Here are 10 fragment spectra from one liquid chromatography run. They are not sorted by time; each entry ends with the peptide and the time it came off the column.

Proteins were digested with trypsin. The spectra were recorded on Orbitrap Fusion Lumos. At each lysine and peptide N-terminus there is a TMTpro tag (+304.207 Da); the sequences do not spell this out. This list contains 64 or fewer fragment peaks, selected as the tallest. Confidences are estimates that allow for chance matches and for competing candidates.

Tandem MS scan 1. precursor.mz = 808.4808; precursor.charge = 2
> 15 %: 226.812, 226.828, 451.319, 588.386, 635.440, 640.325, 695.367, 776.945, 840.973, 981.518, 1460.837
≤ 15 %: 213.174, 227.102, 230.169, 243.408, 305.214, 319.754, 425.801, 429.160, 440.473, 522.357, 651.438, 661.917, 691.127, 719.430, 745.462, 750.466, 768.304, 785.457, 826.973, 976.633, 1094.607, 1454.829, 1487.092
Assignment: GYDILDLAK
Confidence: confident, 99%
Other possibilities: none
Labelled peaks:
305.214: whole tag
451.319: y1
522.357: y2
635.440: y3
640.325: b3
750.466: y4
976.633: y6
981.518: b6
1094.607: b7
Retention time: 83.6 min

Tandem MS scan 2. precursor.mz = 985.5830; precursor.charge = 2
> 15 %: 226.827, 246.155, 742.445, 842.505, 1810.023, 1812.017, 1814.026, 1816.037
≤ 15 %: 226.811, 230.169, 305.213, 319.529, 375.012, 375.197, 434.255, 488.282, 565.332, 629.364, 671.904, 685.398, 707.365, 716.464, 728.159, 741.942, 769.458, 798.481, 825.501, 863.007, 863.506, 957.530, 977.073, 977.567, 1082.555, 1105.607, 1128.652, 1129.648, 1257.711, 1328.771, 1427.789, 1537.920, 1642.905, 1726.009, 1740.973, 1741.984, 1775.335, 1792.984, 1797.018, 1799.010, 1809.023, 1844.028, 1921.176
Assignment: EKFDQLLLEAR
Confidence: confident, 99%
Other possibilities: none
Labelled peaks:
246.155: y2
305.213: whole tag
375.197: y3
434.255: b1
488.282: y4
685.398: b6²⁺
741.942: b7²⁺
742.445: b7²⁺ 13C
798.481: b8²⁺
842.505: y7
863.007: b9²⁺
957.530: y8
977.073: prec-NH3²⁺
977.567: prec-NH3²⁺ 13C
1128.652: b4
1129.648: b4 13C
Retention time: 76.7 min

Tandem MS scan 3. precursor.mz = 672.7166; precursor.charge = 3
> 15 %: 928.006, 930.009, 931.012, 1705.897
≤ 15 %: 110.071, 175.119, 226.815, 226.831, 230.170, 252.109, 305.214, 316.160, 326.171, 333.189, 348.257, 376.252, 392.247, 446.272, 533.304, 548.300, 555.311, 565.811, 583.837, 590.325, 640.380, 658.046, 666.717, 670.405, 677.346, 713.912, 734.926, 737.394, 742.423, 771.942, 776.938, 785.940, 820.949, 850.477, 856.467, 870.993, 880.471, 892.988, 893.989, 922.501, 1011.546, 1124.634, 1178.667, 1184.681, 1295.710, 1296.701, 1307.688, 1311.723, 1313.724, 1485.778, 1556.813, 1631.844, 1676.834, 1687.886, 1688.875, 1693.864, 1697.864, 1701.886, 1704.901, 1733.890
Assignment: AGDEGKLFGSIGTR
Confidence: confident, 99%
Other possibilities: none
Labelled peaks:
175.119: y1
305.214: whole tag
316.160: y3-NH3
333.189: y3
348.257: a1
376.252: b1
446.272: y4
533.304: y5
548.300: b3
583.837: b6²⁺
590.325: y6
640.380: b7²⁺
666.717: prec-H2O³⁺
670.405: y10²⁺
677.346: b4
713.912: b8²⁺
734.926: y11²⁺
737.394: y7
742.423: b9²⁺
776.938: b10-H2O²⁺
785.940: b10²⁺
820.949: y13²⁺
850.477: y8
870.993: b12²⁺
Retention time: 63.3 min

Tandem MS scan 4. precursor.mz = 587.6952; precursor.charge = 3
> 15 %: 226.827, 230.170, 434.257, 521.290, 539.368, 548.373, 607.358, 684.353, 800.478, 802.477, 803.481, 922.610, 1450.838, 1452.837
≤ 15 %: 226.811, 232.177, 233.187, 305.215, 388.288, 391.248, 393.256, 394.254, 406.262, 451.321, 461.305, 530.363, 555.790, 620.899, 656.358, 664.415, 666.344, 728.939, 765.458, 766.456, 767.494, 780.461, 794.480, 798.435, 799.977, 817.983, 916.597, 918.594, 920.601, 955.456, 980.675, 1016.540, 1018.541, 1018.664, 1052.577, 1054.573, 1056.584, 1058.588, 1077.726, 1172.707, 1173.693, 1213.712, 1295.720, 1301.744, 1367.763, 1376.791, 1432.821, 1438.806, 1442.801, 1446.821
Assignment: ESYPKPK
Confidence: confident, 99%
Other possibilities: none
Labelled peaks:
305.215: whole tag
406.262: a1
434.257: b1
451.321: y1
521.290: b2
530.363: y2-H2O
539.368: y4²⁺
548.373: y2
607.358: b5²⁺
620.899: y5²⁺
656.358: a3
664.415: y6²⁺
666.344: b3-H2O
684.353: b3
780.461: SYPK internal
980.675: y3
1077.726: y4
1213.712: b5
Retention time: 44.6 min

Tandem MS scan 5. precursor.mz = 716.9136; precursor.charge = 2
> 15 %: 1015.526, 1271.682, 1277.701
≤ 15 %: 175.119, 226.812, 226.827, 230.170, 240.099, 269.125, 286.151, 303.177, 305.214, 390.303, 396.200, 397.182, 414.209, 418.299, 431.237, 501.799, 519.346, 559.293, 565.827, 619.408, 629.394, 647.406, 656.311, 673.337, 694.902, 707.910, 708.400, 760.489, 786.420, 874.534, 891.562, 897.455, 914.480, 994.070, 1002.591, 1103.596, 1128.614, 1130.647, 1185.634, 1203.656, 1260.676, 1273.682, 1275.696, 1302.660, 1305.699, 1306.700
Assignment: LTQLNQQQR
Confidence: confident, 99%
Other possibilities: none
Labelled peaks:
175.119: y1
286.151: y2-NH3
303.177: y2
305.214: whole tag
390.303: a1
414.209: y3-NH3
418.299: b1
431.237: y3
519.346: b2
559.293: y4
619.408: a3
629.394: b3-H2O
647.406: b3
656.311: y5-NH3
673.337: y5
707.910: prec-H2O²⁺
708.400: prec-NH3²⁺
760.489: b4
786.420: y6
874.534: b5
897.455: y7-NH3
914.480: y7
1002.591: b6
1015.526: y8
1130.647: b7
Retention time: 45.4 min

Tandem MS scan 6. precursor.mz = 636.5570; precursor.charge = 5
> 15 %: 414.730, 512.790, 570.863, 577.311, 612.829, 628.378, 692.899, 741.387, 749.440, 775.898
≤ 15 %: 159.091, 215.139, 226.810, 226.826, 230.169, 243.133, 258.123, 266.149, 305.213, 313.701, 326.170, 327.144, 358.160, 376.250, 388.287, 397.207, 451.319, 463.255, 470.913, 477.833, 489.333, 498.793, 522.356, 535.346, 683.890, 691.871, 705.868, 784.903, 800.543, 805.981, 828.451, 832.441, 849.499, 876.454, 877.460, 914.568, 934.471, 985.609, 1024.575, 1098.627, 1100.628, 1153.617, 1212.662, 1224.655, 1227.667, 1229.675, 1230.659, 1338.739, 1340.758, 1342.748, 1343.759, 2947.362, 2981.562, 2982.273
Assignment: ALHSDPVEAWASIIEDADKAK
Confidence: confident, 99%
Other possibilities: none
Labelled peaks:
159.091: immonium W
215.139: IE-CO internal
243.133: IE internal
258.123: AW internal
305.213: whole tag
313.701: b3²⁺
326.170: PVE internal
358.160: IED internal
376.250: b1
397.207: PVEA internal
414.730: b5²⁺
451.319: y1
463.255: b6²⁺
477.833: y3²⁺
489.333: b2
512.790: b7²⁺
522.356: y2
535.346: y4²⁺
570.863: y5²⁺
577.311: b8²⁺
612.829: b9²⁺
628.378: y6²⁺
683.890: y7-H2O²⁺
692.899: y7²⁺
705.868: b10²⁺
741.387: b11²⁺
749.440: y8²⁺
775.898: b12-H2O²⁺
784.903: b12²⁺
805.981: y9²⁺
828.451: b5
832.441: b13-H2O²⁺
849.499: y10²⁺
1024.575: b7
1153.617: b8
1224.655: b9
Retention time: 87.9 min

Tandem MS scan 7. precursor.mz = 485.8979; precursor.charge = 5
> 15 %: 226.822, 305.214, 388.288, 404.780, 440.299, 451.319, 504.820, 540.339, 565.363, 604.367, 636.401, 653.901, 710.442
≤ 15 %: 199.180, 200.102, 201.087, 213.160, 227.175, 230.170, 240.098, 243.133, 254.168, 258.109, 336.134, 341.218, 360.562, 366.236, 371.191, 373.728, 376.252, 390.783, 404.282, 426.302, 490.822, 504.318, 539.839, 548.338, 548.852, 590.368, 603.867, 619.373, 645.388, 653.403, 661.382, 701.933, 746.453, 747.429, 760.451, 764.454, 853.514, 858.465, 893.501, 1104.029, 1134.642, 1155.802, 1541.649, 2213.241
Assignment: AKAEAQVIIEQANK
Confidence: confident, 99%
Other possibilities: none
Labelled peaks:
199.180: II-CO internal
200.102: AQ internal
201.087: AE internal
213.160: VI internal
227.175: II internal
240.098: EQ-H2O internal
243.133: IE internal
258.109: EQ internal
305.214: whole tag
341.218: QVI internal
371.191: IEQ internal
376.252: b1
404.780: b2²⁺
440.299: b3²⁺
451.319: y1
504.820: b4²⁺
540.339: b5²⁺
548.338: y2-NH3
565.363: y2
604.367: b6²⁺
619.373: y3-NH3
636.401: y3
645.388: b7-NH3²⁺
653.901: b7²⁺
701.933: b8-NH3²⁺
710.442: b8²⁺
746.453: y4-H2O
747.429: y4-NH3
764.454: y4
893.501: y5
Retention time: 65.6 min

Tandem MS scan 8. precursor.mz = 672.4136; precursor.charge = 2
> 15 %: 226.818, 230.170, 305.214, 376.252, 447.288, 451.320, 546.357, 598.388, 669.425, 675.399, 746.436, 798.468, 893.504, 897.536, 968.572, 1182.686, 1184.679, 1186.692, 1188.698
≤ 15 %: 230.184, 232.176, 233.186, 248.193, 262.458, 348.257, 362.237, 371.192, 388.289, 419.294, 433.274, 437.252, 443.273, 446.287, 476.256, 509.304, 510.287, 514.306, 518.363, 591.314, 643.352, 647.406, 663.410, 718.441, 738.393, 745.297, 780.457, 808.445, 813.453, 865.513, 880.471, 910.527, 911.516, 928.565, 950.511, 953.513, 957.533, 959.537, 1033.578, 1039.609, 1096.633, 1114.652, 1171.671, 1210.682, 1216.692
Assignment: AAVEAFK
Confidence: confident, 99%
Other possibilities: none
Labelled peaks:
305.214: whole tag
348.257: a1
371.192: AVEA internal
376.252: b1
419.294: a2
447.288: b2
451.320: y1
518.363: a3
546.357: b3
598.388: y2
647.406: a4
663.410: prec-H2O²⁺
669.425: y3
675.399: b4
718.441: a5
746.436: b5
780.457: y4-H2O
798.468: y4
865.513: a6
893.504: b6
897.536: y5
968.572: y6
Retention time: 60.0 min

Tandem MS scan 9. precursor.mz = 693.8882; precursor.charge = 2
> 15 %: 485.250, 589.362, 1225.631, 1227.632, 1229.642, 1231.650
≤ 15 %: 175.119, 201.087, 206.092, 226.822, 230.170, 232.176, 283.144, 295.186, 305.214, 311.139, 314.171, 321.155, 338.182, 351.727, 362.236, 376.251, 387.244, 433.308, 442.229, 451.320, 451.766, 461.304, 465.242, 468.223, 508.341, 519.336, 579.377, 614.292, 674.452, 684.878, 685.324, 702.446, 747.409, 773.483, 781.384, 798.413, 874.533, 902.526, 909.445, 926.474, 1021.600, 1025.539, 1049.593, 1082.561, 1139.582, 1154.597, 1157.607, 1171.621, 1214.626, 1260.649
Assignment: GVQLAEFYR
Confidence: confident, 99%
Other possibilities: none
Labelled peaks:
175.119: y1
305.214: whole tag
314.171: LAE internal
321.155: y2-NH3
338.182: y2
362.236: b1
433.308: a2
442.229: QLAE internal
461.304: b2
468.223: y3-NH3
485.250: y3
589.362: b3
614.292: y4
674.452: a4
684.878: prec-H2O²⁺
685.324: y5
702.446: b4
773.483: b5
781.384: y6-NH3
798.413: y6
874.533: a6
902.526: b6
909.445: y7-NH3
926.474: y7
1021.600: a7
1025.539: y8
1049.593: b7
Retention time: 68.9 min

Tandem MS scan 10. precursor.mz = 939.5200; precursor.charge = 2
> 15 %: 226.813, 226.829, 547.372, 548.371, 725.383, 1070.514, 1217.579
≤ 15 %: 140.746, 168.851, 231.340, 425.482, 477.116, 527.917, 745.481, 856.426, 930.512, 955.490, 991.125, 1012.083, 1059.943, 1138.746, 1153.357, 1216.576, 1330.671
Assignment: GAEYMVDFLPK
Confidence: confident, 99%
Other possibilities: none
Labelled peaks:
548.371: y2
725.383: b4
856.426: b5
930.512: prec-H2O²⁺
955.490: b6
1070.514: b7
1217.579: b8
1330.671: b9
Retention time: 85.2 min